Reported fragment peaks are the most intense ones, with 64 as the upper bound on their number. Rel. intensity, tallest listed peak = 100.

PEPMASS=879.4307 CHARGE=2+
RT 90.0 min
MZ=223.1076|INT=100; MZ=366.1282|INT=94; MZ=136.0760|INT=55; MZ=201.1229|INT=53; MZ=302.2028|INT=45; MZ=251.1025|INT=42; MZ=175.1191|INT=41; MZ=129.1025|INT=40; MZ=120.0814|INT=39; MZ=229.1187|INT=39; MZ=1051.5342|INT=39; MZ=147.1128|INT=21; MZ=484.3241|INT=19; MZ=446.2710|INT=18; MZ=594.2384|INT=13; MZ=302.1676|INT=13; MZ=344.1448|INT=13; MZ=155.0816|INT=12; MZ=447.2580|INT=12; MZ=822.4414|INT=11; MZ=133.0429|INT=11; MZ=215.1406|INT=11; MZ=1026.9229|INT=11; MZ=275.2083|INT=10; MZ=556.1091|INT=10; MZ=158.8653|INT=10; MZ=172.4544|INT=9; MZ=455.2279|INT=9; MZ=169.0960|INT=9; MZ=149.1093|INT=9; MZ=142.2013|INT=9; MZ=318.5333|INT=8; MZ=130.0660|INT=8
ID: SYDLDITEIFDGNKK
Estimated confidence: very strong, 99%
Precursor error: -2.9 ppm; Bond coverage: 7 of 14; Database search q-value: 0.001; Precursor neutral mass: 1756.847 Da; Residues the ladder does not order: S1-Y2, L4-D5, T7-D11, G12-N13
Interpreted peaks:
120.0814  imm F
129.1025  y(1)-H2O
136.0760  imm Y
147.1128  y(1)
201.1229  internal DL-CO
215.1406  internal IT
223.1076  a(2)
229.1187  internal DL
251.1025  b(2)
275.2083  y(2)
344.1448  internal DLD
366.1282  b(3)
446.2710  y(4)
594.2384  b(5)
1051.5342  y(9)

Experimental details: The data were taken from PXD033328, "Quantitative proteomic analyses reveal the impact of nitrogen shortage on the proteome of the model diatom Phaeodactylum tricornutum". Biological source: Phaeodactylum tricornutum. Recorded for this sample: strain: Pt1 CCMP2561; material: cells; time: 7 days. The enzyme used for digestion was trypsin. Tandem mass spectra were obtained on Q Exactive HF by means of HCD fragmentation.